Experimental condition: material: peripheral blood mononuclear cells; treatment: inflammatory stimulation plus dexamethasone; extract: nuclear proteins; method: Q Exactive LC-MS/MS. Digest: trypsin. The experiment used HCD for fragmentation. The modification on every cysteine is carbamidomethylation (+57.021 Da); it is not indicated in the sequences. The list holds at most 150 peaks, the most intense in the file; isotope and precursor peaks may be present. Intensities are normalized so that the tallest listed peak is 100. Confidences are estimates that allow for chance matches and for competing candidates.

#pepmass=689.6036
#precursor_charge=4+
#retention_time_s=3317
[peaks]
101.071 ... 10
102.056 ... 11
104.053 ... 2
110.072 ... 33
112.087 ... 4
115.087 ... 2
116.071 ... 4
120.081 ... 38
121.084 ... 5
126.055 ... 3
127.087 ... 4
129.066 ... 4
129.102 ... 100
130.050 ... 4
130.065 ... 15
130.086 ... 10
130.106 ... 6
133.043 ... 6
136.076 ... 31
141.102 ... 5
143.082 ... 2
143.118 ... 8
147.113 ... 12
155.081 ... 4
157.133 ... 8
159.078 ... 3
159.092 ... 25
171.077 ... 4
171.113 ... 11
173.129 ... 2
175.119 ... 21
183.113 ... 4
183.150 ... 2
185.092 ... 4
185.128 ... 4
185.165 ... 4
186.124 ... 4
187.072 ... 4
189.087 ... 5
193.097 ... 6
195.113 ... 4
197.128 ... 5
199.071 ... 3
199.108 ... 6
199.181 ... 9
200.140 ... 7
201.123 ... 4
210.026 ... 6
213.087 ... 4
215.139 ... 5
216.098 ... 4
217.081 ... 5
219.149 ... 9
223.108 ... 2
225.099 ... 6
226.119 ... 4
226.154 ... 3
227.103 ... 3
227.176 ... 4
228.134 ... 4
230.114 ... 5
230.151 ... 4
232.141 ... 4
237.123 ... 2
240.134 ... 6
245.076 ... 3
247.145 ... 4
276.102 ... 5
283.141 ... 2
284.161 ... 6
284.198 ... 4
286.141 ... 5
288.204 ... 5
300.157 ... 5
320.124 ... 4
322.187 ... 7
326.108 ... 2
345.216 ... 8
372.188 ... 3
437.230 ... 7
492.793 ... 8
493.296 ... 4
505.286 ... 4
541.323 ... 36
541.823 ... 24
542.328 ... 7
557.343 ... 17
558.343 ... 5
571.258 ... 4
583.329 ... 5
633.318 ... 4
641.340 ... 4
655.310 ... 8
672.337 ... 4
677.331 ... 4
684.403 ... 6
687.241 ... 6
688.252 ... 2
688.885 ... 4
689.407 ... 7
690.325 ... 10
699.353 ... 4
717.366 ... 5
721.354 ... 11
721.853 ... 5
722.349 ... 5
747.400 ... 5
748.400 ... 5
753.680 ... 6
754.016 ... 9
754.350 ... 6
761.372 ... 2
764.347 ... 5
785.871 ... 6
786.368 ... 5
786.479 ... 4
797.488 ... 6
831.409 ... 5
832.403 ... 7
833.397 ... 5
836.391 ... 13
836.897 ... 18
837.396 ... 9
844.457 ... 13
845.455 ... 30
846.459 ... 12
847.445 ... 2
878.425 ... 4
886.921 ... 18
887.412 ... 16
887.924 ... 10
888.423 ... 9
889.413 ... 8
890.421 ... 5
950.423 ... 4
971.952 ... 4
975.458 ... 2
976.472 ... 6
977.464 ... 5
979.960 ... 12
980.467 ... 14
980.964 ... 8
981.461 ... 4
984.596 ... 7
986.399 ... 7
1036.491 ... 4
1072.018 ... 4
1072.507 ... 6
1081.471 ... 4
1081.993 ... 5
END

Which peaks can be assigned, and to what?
[(175.119, "y1+ +R"), (232.141, "y2+ +G"), (583.329, "y5+ +THI"), (195.113, "y5+++"), (228.134, "y6+++ +V"), (641.340, "y11++"), (721.354, "y12++ +C"), (785.871, "y13++ +E"), (836.391, "y14++ +T"), (886.921, "y15++ +T"), (979.960, "y16++ +W"), (1036.491, "y17++ +I"), (1072.018, "y18++ +A"), (200.140, "b2+ +AK"), (372.188, "b4+ +GD"), (684.403, "b7+ +KIA"), (797.488, "b8+ +I"), (183.113, "b2-NH3+"), (240.134, "b3-NH3+"), (120.081, "b3-H2O++"), (300.157, "internal EAV"), (102.056, "E immonium"), (110.072, "H immonium"), (112.087, "R-NH3 immonium"), (133.043, "C(cam) immonium"), (159.092, "W immonium"), (721.853, "y12++ isotope"), (722.349, "y12++ 2nd isotope"), (786.368, "y13++ isotope"), (836.897, "y14++ isotope"), (837.396, "y14++ 2nd isotope"), (980.467, "y16++ isotope"), (980.964, "y16++ 2nd isotope"), (981.461, "y16++ 3rd isotope")]

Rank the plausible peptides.
- AKGDKIAIWTTECENREAVTHIGR, confident, 99%

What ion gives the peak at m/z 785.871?
m/z 785.871, ion y13++, the last 13 residues (ECENREAVTHIGR), charge 2+.